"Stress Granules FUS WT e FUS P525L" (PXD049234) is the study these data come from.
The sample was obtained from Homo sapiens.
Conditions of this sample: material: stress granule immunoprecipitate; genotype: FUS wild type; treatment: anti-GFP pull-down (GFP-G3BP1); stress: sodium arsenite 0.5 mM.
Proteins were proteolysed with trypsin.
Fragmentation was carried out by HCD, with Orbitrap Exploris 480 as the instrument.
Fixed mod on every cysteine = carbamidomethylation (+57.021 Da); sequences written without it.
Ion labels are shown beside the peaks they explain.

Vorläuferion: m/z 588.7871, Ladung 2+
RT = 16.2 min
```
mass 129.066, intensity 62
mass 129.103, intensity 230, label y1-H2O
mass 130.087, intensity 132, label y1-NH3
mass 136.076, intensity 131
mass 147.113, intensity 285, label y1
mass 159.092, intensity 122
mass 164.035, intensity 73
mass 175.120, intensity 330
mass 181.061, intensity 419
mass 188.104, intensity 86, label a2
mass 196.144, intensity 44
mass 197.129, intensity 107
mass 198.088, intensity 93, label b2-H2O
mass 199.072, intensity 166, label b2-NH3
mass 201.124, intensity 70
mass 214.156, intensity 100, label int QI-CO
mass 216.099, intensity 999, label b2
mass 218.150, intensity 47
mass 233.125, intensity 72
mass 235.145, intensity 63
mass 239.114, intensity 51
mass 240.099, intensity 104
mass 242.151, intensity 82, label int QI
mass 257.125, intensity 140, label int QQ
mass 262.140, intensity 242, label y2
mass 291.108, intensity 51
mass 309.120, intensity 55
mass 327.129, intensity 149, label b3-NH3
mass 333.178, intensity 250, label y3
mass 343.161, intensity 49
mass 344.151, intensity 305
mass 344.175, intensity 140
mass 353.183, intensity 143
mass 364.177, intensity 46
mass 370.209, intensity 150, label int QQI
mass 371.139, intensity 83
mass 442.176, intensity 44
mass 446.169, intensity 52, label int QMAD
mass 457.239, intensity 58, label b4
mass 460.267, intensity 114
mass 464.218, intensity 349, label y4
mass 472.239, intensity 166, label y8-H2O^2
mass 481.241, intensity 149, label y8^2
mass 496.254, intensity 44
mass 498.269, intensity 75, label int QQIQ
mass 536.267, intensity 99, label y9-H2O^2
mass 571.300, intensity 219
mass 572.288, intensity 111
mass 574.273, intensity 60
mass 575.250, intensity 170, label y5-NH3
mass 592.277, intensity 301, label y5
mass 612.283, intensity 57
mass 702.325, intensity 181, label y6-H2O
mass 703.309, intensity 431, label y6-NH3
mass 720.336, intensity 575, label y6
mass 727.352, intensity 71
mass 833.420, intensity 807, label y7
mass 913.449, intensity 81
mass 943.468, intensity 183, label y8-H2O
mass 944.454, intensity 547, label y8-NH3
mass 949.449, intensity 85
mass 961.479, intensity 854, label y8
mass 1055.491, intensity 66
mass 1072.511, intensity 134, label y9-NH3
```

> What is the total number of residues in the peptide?
Residue count: 10.

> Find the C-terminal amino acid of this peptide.
Lysine, i.e. K.

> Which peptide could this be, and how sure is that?
SQQIQQMADK [0.99]

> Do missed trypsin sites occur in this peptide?
No.

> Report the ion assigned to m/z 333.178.
m/z 333.178 corresponds to y3, i.e. the last 3 residues (ADK), charge 1+.

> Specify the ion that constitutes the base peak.
m/z 216.099 is b2: the first 2 residues (SQ), charge 1+.